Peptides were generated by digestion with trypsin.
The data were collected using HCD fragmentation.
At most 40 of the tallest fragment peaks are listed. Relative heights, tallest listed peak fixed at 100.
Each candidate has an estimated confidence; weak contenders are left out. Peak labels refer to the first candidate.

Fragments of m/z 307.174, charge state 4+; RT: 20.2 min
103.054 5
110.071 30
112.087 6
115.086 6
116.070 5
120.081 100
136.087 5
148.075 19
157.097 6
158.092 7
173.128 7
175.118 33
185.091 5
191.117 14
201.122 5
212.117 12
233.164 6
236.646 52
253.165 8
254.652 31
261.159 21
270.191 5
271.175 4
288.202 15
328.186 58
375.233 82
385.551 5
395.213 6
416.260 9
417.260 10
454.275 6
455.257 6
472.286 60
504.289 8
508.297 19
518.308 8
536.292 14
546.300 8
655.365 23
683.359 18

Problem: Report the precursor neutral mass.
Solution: 1224.667 Da, found by subtracting 1.00728 from the m/z and multiplying the difference by 4.

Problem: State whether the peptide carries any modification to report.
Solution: None to report.

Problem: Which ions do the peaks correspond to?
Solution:
imm H: 110.071
imm R-17: 112.087
imm F: 120.081
PS-28 internal: 157.097
y1-17: 158.092
SL-28 internal: 173.128
y1: 175.118
PS internal: 185.091
a2: 191.117
SL internal: 201.122
FL-28 internal: 233.164
y4^2: 236.646
FL internal: 261.159
y2-18: 270.191
y2-17: 271.175
y2: 288.202
y3: 375.233
y9^3: 385.551
FLR internal: 417.260
y4-18: 454.275
y4-17: 455.257
y4: 472.286
y8^2: 504.289
LREH internal: 536.292
FLRE internal: 546.300

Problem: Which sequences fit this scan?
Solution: AFLREHPSLR
ID confidence: high

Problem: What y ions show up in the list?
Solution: y1, y2, y3, y4, y8 and y9.

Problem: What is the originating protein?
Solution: Surfeit locus protein 2 (SURF2, Q15527), residues 10 to 19.

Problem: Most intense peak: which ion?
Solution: At m/z 120.081 the ion is imm F, which denotes the immonium ion of phenylalanine.